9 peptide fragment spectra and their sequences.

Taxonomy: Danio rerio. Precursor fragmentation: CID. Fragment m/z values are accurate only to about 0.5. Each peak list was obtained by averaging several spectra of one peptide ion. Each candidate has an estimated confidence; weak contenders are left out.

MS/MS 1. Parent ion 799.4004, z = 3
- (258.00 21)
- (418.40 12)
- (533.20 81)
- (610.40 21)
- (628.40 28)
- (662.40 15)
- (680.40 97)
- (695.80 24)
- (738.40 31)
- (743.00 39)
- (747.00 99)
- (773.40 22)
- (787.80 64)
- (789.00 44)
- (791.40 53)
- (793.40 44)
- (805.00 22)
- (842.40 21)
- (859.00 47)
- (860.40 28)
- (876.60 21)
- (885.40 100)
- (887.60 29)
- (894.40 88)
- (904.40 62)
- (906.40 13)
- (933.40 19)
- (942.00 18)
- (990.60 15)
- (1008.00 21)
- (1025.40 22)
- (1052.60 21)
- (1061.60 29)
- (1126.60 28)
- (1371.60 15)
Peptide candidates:
  QSPTTIYLPTGETLDVFDAAEK (prob. 0.90)
Molecular formula: C107H166N24O38
Theoretical neutral mass: 2395.1795 Da
Explained intensity: 66%
Cleavages seen: 9 of 21
Assigned peaks: 418.40 y4, 533.20 y5, 610.40 b6-H2O or y11-H2O++, 628.40 b6, 662.40 y6-H2O, 680.40 y6, 695.80 b13++, 743.00 b14-H2O++, 747.00 y14++, 773.40 b7-H2O, 791.40 b7, 793.40 precursor-H2O+++, 859.00 b16++, 885.40 y16++, 894.40 y8, 904.40 b8, 1025.40 b19++, 1371.60 b13-H2O

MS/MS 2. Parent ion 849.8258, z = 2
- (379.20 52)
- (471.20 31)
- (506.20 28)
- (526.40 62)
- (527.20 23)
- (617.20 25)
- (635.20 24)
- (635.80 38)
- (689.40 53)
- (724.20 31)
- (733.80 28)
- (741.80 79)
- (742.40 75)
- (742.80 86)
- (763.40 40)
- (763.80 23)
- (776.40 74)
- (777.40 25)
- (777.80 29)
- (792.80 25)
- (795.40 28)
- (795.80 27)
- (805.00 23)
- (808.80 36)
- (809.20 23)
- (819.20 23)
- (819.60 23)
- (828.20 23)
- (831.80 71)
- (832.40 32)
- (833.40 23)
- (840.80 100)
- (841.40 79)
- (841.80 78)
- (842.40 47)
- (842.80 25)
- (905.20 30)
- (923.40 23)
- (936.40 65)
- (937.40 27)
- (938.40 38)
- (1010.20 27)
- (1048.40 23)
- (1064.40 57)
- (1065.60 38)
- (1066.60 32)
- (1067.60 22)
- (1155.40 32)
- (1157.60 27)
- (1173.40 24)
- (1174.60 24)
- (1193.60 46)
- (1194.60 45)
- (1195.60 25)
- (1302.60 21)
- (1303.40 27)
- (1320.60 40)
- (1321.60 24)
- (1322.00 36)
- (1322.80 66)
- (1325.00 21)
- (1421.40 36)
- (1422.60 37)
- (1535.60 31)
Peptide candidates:
  DTC(+57.02)EEQC(+57.02)SYFTMK (prob. 0.99)
Molecular formula: C69H103N17O27S3
Theoretical neutral mass: 1697.6371 Da
Explained intensity: 48%
Cleavages seen: 10 of 12
Assigned peaks: 379.20 y3, 506.20 b4, 526.40 y4, 617.20 b5-H2O, 635.20 b5, 689.40 y5, 741.80 y11++, 763.40 b6, 776.40 y6, 777.40 y6 iso1, 840.80 precursor-H2O++, 905.20 b7-H2O, 923.40 b7, 936.40 y7, 937.40 y7 iso1, 1010.20 b8, 1064.40 y8, 1065.60 y8 iso1, 1155.40 b9-H2O, 1173.40 b9, 1193.60 y9, 1302.60 b10-H2O, 1303.40 b10-NH3, 1320.60 b10, 1321.60 b10 iso1, 1322.80 y10, 1421.40 b11, 1422.60 b11 iso1

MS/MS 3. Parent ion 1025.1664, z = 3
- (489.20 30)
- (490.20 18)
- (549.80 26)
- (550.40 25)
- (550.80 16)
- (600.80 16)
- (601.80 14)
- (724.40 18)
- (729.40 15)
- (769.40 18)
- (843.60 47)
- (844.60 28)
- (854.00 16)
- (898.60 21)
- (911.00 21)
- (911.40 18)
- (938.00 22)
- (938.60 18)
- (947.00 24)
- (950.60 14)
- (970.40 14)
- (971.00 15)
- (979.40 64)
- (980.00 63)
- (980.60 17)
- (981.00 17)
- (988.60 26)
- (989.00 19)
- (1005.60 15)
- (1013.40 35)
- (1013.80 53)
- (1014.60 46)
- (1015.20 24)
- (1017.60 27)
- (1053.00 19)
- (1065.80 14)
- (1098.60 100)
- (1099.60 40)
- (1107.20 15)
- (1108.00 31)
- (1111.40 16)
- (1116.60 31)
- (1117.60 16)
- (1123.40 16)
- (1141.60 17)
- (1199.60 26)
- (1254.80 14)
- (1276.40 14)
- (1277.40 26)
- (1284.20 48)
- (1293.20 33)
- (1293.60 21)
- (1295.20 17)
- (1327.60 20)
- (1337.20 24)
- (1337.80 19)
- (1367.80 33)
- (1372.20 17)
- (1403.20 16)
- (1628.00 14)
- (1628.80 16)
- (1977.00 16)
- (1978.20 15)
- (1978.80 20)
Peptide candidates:
  DPSLDANEALDILSGDFTTPSAPSAVSPASK (prob. 0.90)
Molecular formula: C132H209N33O51
Theoretical neutral mass: 3072.4775 Da
Explained intensity: 43%
Cleavages seen: 9 of 30
Assigned peaks: 489.20 y5, 549.80 y12++, 724.40 y15++, 729.40 y8-NH3, 843.60 y9, 844.60 y9 iso1, 854.00 y18++, 938.00 b18++, 979.40 b19-H2O++, 988.60 b19++, 1098.60 y12, 1099.60 y12 iso1, 1107.20 b22-H2O++, 1116.60 y23++, 1123.40 b11-H2O, 1141.60 b11, 1199.60 y13, 1254.80 b12, 1284.20 b26-H2O++, 1293.20 b26++, 1327.60 b27-H2O++, 1367.80 b13

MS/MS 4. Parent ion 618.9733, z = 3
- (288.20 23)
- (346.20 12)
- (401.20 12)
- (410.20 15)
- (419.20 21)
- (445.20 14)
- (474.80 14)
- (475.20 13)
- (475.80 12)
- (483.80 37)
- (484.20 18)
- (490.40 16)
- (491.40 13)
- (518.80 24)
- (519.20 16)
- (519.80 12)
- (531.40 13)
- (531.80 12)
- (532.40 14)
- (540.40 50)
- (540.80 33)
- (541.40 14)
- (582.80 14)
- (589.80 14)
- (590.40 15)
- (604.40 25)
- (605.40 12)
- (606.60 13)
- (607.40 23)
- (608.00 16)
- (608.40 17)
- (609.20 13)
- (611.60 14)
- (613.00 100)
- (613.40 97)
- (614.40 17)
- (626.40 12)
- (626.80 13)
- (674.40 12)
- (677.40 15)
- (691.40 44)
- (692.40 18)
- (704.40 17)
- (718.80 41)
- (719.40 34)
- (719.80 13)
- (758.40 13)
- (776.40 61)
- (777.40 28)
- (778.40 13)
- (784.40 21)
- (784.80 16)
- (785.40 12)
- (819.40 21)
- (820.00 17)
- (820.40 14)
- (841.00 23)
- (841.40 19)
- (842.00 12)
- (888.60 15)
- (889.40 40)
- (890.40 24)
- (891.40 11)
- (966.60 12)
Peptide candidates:
  FEDGDLVLFQSNAMLR (prob. 0.99)
Molecular formula: C82H127N21O26S
Theoretical neutral mass: 1853.8982 Da
Explained intensity: 50%
Cleavages seen: 10 of 15
Assigned peaks: 288.20 y2, 401.20 y3-H2O, 419.20 y3, 445.20 b8++, 483.80 y8++, 490.40 y4, 518.80 b9++, 540.40 y9++, 582.80 b10++, 589.80 y10++, 604.40 y5, 605.40 y5 iso1, 613.00 precursor-H2O+++, 626.40 b11++, 691.40 y6, 692.40 y6 iso1, 718.80 b13++, 776.40 b7, 777.40 b7 iso1, 784.40 b14++, 819.40 y7, 841.00 b15++, 889.40 b8, 890.40 b8 iso1

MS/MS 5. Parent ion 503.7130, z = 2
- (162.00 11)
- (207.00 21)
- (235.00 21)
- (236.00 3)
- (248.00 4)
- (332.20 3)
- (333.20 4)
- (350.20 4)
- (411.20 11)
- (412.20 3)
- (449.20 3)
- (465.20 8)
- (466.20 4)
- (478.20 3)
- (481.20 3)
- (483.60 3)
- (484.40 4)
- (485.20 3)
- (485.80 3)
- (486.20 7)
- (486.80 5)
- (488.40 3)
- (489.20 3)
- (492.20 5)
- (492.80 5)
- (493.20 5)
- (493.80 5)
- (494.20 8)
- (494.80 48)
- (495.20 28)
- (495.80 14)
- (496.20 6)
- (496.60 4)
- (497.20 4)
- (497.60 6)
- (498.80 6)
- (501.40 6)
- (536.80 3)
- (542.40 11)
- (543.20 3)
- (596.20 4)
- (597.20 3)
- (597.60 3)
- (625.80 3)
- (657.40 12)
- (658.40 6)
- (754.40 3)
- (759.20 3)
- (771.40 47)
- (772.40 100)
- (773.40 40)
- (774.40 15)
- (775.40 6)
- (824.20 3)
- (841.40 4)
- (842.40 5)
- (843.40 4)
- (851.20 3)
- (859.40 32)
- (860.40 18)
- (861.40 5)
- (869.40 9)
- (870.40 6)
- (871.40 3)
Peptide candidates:
  FSDDMYTK (prob. 0.99)
Molecular formula: C44H63N9O16S
Theoretical neutral mass: 1005.4113 Da
Explained intensity: 52%
Cleavages seen: 6 of 7
Assigned peaks: 235.00 b2, 332.20 b3-H2O, 350.20 b3, 411.20 y3, 412.20 y3 iso1, 465.20 b4, 494.80 precursor-H2O++, 542.40 y4, 596.20 b5, 657.40 y5, 658.40 y5 iso1, 754.40 y6-H2O, 772.40 y6, 773.40 y6 iso1, 841.40 y7-H2O, 859.40 y7, 860.40 b7, 861.40 b7 iso1

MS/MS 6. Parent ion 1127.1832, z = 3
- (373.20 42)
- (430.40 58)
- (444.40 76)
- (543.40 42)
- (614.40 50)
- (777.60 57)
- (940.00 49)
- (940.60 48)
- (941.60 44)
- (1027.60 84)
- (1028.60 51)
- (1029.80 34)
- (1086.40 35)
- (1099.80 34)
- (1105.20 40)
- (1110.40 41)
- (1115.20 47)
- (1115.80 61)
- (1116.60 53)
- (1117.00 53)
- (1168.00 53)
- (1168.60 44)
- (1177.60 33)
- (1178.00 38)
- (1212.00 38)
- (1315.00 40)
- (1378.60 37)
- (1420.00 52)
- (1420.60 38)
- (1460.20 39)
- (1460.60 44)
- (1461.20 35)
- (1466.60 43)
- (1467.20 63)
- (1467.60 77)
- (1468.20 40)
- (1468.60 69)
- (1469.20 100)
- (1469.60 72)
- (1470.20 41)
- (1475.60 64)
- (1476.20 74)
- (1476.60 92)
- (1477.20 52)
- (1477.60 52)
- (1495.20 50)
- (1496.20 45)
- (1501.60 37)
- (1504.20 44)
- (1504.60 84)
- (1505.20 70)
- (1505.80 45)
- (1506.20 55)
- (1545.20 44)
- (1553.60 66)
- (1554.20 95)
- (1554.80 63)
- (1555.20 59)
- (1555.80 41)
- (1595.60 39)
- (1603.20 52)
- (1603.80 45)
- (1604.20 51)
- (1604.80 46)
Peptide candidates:
  C(+57.02)GLVPVMAEQSNSQSC(+57.02)SSGSGGTASYYAVAVVR (prob. 0.90)
Molecular formula: C139H223N41O51S3
Theoretical neutral mass: 3378.5279 Da
Explained intensity: 21%
Cleavages seen: 10 of 32
Assigned peaks: 373.20 y3, 430.40 b4, 444.40 y4, 543.40 y5, 614.40 y6, 777.60 y7, 940.00 y19++, 940.60 y8, 1027.60 y9, 1028.60 y9 iso1, 1504.60 b30++, 1603.20 b32++

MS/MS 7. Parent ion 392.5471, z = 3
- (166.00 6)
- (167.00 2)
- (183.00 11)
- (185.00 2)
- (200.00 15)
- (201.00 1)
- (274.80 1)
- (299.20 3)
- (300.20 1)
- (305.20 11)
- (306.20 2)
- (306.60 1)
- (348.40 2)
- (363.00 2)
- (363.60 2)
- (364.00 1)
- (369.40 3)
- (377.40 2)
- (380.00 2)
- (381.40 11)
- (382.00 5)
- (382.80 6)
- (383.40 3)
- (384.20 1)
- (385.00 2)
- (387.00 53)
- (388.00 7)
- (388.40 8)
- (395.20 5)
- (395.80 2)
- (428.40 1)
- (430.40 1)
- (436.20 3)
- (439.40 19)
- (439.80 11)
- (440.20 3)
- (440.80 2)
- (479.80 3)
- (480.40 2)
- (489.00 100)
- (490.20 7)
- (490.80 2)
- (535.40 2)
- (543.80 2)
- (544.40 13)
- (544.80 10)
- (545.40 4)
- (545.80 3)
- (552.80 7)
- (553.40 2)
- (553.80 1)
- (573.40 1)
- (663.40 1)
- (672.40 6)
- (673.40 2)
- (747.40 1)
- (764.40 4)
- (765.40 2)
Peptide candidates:
  AQVITDKDTGK (prob. 0.99)
Molecular formula: C49H86N14O19
Theoretical neutral mass: 1174.6194 Da
Explained intensity: 61%
Cleavages seen: 5 of 10
Assigned peaks: 183.00 b2-NH3, 200.00 b2, 299.20 b3, 305.20 y3, 382.80 y7++, 387.00 precursor-H2O+++, 395.20 b4-NH3, 436.20 b8++, 439.40 y8++, 489.00 y9++, 552.80 y10++, 764.40 y7, 765.40 y7 iso1

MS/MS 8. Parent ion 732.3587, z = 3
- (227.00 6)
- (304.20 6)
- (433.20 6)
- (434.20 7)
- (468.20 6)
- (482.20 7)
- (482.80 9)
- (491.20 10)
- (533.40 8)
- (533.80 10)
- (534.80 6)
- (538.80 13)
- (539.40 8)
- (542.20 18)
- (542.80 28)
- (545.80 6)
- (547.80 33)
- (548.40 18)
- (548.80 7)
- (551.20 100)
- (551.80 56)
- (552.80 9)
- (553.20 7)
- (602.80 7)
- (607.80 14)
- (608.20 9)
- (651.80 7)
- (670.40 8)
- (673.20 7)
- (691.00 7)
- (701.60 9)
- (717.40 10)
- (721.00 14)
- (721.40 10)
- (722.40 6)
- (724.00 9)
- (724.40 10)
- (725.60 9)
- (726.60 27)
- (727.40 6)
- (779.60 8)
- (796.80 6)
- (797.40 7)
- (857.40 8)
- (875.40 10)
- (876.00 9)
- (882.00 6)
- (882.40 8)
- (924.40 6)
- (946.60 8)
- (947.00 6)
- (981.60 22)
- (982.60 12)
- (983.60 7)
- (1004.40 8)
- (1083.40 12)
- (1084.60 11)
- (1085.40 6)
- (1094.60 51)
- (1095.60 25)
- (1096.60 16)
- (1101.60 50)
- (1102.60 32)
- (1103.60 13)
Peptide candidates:
  AVGKDDFTFIPEGTNGIEER (prob. 0.90)
Molecular formula: C96H147N25O34
Theoretical neutral mass: 2194.0542 Da
Explained intensity: 49%
Cleavages seen: 6 of 19
Assigned peaks: 304.20 y2, 433.20 y3, 491.20 b9++, 538.80 b10-H2O++, 547.80 b10++, 551.20 y10++, 607.80 y11++, 717.40 y6, 726.60 precursor-H2O+++, 857.40 y8-H2O, 875.40 y8, 882.00 b17++, 946.60 b18++, 981.60 b9, 982.60 b9 iso1, 1094.60 b10, 1095.60 b10 iso1, 1101.60 y10, 1102.60 y10 iso1

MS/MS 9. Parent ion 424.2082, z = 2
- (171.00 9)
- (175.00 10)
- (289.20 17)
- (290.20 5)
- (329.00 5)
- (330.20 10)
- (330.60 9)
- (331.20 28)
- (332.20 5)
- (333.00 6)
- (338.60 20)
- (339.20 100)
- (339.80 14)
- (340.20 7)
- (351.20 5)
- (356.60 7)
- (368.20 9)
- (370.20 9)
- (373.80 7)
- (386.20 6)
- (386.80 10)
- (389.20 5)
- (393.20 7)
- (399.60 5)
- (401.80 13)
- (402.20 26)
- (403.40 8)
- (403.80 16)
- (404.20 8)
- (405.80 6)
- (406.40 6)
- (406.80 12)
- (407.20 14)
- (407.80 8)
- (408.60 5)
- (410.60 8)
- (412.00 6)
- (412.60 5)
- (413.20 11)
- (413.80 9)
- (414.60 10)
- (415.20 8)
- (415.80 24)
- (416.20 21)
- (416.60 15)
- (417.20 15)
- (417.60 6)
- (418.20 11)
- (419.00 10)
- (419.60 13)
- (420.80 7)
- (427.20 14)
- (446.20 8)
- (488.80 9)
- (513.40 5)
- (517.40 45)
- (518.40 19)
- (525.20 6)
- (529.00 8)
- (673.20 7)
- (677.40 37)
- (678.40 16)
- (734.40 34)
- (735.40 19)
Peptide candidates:
  LGC(+57.02)DLNR (prob. 0.99)
Molecular formula: C33H58N12O12S
Theoretical neutral mass: 846.4018 Da
Explained intensity: 44%
Cleavages seen: 6 of 6
Assigned peaks: 289.20 y2, 331.20 b3, 339.20 y5++, 402.20 y3, 403.40 y3 iso1, 415.20 precursor-H2O++, 446.20 b4, 517.40 y4, 518.40 y4 iso1, 673.20 b6, 677.40 y5, 678.40 y5 iso1, 734.40 y6, 735.40 y6 iso1